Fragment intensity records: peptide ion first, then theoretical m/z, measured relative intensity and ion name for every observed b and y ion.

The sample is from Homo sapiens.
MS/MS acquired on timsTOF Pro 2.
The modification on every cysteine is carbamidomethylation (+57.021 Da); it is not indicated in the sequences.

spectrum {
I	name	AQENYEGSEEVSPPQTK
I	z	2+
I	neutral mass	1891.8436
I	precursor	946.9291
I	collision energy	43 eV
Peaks
443.188 84 b4, 473.272 28 y4, 570.325 89 y5, 606.252 100 b5, 657.357 82 y6,
735.294 95 b6, 756.425 68 y7, 1008.391 92 b9, 1014.510 56 y9, 1101.542 66 y10,
1158.564 66 y11, 1236.501 33 b11, 1287.606 44 y12, 1323.534 45 b12, 1450.670 42 y13
}

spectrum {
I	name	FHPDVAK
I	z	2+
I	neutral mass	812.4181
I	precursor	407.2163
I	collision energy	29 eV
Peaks
285.135 14 b2, 317.218 62 y3, 432.245 100 y4, 529.298 65 y5, 596.283 69 b5
}

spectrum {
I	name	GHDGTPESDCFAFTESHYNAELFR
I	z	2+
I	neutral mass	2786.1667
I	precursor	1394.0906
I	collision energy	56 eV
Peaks
435.271 47 y3, 564.314 60 y4, 694.279 34 b7, 896.338 63 b9, 1049.516 100 y8,
1366.639 46 y11
}

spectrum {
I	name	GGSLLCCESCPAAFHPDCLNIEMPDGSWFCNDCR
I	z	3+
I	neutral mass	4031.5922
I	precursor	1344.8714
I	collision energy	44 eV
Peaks
428.250 75 b5, 450.177 30 y3, 772.789 50 y12++, 871.319 33 y6, 1057.398 16 y7,
1201.451 75 y9, 1310.542 74 b23++, 1413.531 100 y11, 1544.572 6 y12
}

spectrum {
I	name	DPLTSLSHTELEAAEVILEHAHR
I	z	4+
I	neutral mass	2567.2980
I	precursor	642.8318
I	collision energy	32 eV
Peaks
326.171 46 b3, 383.215 33 y3, 438.246 86 y7++, 520.274 66 y4, 541.262 50 b10++,
552.301 100 y9++, 587.820 73 y10++, 623.339 81 y11++, 649.316 31 y5, 687.860 50 y12++,
697.844 55 b13++, 714.367 59 b7, 762.401 44 y6, 808.923 39 y14++, 851.426 43 b8,
859.447 36 y15++, 875.485 34 y7, 927.977 32 y16++, 974.553 52 y8, 1071.551 42 y19++,
1081.516 36 b10, 1103.596 32 y9, 1174.633 33 y10
}

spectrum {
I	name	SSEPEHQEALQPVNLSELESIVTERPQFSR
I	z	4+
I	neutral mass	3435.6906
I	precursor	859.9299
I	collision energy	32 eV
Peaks
554.749 93 b10++, 618.778 83 b11++, 667.305 15 b12++, 716.839 100 b13++, 781.420 61 y13++,
830.402 62 b15++, 845.942 76 y14++, 889.458 85 y15++, 924.369 41 b8, 946.000 68 y16++,
995.406 31 b9, 1003.021 68 y17++, 1052.555 77 y18++, 1101.082 76 y19++, 1108.491 46 b10,
1236.549 79 b11
}

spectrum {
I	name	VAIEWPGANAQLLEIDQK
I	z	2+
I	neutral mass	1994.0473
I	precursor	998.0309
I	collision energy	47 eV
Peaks
284.197 91 b3, 390.198 54 y3, 413.239 100 b4, 503.282 59 y4, 599.319 67 b5,
632.325 53 y5, 696.372 33 b6, 745.409 59 y6, 824.430 65 b8, 858.493 42 y7,
986.552 53 y8, 1057.589 46 y9, 1299.690 25 y12, 1396.743 52 y13, 1582.822 27 y14
}